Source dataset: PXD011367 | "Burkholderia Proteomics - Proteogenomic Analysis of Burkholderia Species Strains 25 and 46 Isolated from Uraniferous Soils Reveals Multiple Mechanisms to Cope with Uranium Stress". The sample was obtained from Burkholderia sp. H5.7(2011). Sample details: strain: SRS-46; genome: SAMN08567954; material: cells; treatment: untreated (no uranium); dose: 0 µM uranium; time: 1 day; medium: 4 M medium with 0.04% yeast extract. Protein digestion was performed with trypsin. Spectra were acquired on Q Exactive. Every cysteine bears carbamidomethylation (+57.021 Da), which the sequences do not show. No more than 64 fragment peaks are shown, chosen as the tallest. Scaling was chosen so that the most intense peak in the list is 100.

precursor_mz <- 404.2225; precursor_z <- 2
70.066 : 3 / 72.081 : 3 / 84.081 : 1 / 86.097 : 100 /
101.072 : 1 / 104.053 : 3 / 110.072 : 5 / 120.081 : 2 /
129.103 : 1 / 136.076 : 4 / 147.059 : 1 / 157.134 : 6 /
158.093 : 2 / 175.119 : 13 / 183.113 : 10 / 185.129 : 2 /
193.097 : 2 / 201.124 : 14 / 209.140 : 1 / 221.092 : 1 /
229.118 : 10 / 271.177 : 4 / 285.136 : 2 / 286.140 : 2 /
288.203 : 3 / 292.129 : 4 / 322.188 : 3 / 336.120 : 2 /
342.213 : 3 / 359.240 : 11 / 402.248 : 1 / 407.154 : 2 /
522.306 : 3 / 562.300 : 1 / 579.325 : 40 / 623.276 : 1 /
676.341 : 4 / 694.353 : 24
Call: LDGYAIR - 0.99
Share of listed intensity explained: 87% | Precursor neutral mass: 806.430 Da
Labelled peaks:
| m/z | ion |
|---|---|
| 86.097 | immonium L/I |
| 136.076 | immonium Y |
| 157.134 | int AI-CO |
| 158.093 | y(1)-NH3 |
| 175.119 | y(1) |
| 185.129 | int AI |
| 193.097 | int GY-CO |
| 201.124 | a(2) |
| 221.092 | int GY |
| 229.118 | b(2) |
| 271.177 | y(2)-NH3 |
| 286.140 | b(3) |
| 288.203 | y(2) |
| 292.129 | int GYA |
| 336.120 | int DGY |
| 342.213 | y(3)-NH3 |
| 359.240 | y(3) |
| 407.154 | int DGYA |
| 522.306 | y(4) |
| 562.300 | y(5)-NH3 |
| 579.325 | y(5) |
| 676.341 | y(6)-H2O |
| 694.353 | y(6) |